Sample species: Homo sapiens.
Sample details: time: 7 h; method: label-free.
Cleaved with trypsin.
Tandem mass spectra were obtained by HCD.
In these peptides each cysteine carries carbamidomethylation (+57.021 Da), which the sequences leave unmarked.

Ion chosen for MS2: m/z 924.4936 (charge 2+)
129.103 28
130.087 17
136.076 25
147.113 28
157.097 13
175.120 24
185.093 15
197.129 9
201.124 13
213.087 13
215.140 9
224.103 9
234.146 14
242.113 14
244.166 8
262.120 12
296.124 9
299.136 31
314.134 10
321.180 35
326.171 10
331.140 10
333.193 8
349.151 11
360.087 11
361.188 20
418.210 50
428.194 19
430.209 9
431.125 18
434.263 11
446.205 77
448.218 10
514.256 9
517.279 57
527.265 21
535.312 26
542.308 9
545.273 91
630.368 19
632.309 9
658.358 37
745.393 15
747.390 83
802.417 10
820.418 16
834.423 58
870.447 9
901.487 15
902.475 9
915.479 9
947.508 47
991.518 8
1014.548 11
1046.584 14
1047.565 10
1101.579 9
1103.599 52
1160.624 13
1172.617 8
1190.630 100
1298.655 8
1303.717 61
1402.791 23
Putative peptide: PSGGFVISGVLSPDTISSK, confident
Modifications: none | Theoretical neutral mass: 1846.9676 Da | Share of listed intensity explained: 83% | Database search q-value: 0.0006 | Protein's organism: Homo sapiens | Neutral mass: 1846.973 Da
Labelled peaks: 1190.630 is y12 | 545.273 is b6 | 747.390 is y7 | 446.205 is b5 | 1303.717 is y13 | 834.423 is y8 | 517.279 is a6 | 1103.599 is y11 | 418.210 is a5 | 947.508 is y9 | 658.358 is b7 | 321.180 is y3 | 299.136 is b4 | 129.103 is y1-H2O | 147.113 is y1 | 535.312 is y5 | 1402.791 is y14 | 527.265 is b6-H2O | 361.188 is internal GGFV | 630.368 is a7 | 428.194 is b5-H2O | 130.087 is y1-NH3 | 745.393 is b8 | 901.487 is b10 | 185.093 is b2 | 242.113 is b3 | 1046.584 is y10 | 234.146 is y2 | 157.097 is a2 | 201.124 is internal IS | 213.087 is internal PD | 262.120 is internal GGF | 434.263 is y4 | 349.151 is internal SGGF | 314.134 is internal PDT | 802.417 is b9 | 915.479 is parent-H2O^2 | 197.129 is internal TI-H2O | 215.140 is internal TI | 224.103 is b3-H2O | 296.124 is internal PDT-H2O | 514.256 is internal PDTIS | 1172.617 is y12-H2O